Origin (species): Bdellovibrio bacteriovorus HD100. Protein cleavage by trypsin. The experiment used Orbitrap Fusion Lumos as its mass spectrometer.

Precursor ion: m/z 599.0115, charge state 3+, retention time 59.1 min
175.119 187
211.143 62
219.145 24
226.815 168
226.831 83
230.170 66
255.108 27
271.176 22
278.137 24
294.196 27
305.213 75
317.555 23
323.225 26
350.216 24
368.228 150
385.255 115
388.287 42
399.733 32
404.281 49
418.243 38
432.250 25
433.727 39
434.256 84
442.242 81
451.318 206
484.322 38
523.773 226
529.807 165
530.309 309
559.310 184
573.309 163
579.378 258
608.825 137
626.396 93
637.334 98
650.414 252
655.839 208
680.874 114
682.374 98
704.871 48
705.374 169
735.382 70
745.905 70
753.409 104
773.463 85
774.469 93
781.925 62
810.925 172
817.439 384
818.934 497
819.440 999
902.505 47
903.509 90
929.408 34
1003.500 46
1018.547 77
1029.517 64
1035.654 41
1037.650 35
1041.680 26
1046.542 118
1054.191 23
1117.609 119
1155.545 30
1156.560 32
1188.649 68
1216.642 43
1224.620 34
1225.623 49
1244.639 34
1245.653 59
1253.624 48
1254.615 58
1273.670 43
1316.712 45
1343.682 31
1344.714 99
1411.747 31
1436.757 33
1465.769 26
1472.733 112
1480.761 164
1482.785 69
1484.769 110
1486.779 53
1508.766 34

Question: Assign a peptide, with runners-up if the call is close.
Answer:
- [TMTpro]-RFSMGYVAGAK[TMTpro] [0.98]

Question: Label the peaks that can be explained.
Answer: 305.213 [tag ion], 433.727 [b5-NH3^2], 442.242 [b5^2], 451.318 [y1], 523.773 [b6^2], 573.309 [b7^2], 579.378 [y3], 608.825 [b8^2], 637.334 [b9^2], 650.414 [y4], 1018.547 [a6], 1029.517 [b6-NH3], 1046.542 [b6], 1188.649 [a8], 1216.642 [b8], 1273.670 [b9], 1316.712 [y10-H2O], 1344.714 [b10]
Apparently also in the isolation window: [TMTpro]-EVSDREFAAVPIR/3 at m/z 598.33, with 175.119 [y1], 385.255 [y3], 484.322 [y4], 626.396 [y6], 735.382 [b4], 773.463 [y7], 902.505 [y8]